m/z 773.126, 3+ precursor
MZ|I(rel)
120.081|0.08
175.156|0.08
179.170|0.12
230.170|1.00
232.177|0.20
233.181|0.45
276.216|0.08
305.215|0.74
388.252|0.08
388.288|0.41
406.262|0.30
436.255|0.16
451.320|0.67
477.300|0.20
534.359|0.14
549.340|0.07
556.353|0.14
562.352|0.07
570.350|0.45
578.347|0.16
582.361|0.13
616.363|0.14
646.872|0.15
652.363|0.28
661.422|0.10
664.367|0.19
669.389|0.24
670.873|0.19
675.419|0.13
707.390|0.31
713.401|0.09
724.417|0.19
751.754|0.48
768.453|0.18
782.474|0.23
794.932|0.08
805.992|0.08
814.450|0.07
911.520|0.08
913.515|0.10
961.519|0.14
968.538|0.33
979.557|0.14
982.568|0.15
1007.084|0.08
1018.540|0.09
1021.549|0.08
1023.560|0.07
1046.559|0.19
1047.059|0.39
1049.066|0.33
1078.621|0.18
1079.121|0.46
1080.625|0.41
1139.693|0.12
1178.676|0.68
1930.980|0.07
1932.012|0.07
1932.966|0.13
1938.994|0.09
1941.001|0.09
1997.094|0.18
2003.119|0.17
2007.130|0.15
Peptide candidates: {"(tmtpro)-TATEK(tmtpro)PLGELW(diox)K(tmtpro)": "90%"}
Modifications: a TMTpro tag on the N-terminus, a TMTpro tag on K5, dioxidation on W11 and a TMTpro tag on K12
Calculated monoisotopic mass: 2316.3511 Da
Share of listed intensity explained: 37%
Bond coverage: 10 of 11
From protein: Thymidylate kinase (DTYMK, P23919)
Residues: 201-212
Annotated peaks: 451.320: y1, 669.389: y2, 782.474: y3, 911.520: y4, 968.538: y5, 1178.676: y7, 805.992: y8^2, 406.262: b1, 477.300: b2, 578.347: b3, 707.390: b4, 1139.693: b5, 570.350: b5^2, 675.419: b7^2, 768.453: b9^2, 652.363: y2-NH3, 305.215: cleaved tag

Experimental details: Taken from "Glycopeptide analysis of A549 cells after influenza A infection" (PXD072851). Host proteins cross-linked to influenza A haemagglutinin were knocked down by siRNA in A549 cells, and the effect on the host proteome and on haemagglutinin glycosylation after infection was measured. Full proteome and glycopeptide-enriched samples were TMT-labelled, pooled and pre-fractionated before LC-MS/MS; these runs are full-proteome fractions of one TMT set. Conditions of this sample: organism: Homo sapiens; influenza A virus; strain: A549; material: cells; fraction: F14. Protease for the digest: trypsin. Dissociation method: HCD.